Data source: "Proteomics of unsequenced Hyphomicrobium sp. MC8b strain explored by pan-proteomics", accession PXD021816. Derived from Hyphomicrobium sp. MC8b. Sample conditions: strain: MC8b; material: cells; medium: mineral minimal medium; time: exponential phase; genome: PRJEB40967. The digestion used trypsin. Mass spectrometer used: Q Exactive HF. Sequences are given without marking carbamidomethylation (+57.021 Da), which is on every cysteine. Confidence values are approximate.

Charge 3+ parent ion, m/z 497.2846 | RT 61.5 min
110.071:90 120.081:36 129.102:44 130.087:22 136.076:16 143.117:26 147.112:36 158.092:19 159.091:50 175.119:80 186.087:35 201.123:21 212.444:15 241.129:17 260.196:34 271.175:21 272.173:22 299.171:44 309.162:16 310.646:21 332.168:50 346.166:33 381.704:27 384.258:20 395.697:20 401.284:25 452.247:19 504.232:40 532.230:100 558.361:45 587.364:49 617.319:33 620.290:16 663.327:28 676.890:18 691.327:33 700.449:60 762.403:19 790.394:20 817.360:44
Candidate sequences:
- HDRPNAVLWILR (50%)
- HDRPNAVLWLLR (50%)
The I/L forms fit the peaks equally well.
Neutral mass: 1488.832 Da
Ions assigned for the first candidate: 110.07 H immonium, 175.12 y_1, 700.45 y_5, 159.09 W immonium, 587.36 y_4, 186.09 internal NA, 691.33 b_6, 346.17 b_6²⁺, 663.33 a_6, 401.28 y_3, 310.65 b_5²⁺, 271.18 y_2-NH3, 395.70 b_7²⁺, 790.39 b_7, 384.26 y_3-NH3, 452.25 b_8²⁺, 762.40 a_7, 158.09 y_1-NH3, 676.89 y_11²⁺, 620.29 b_5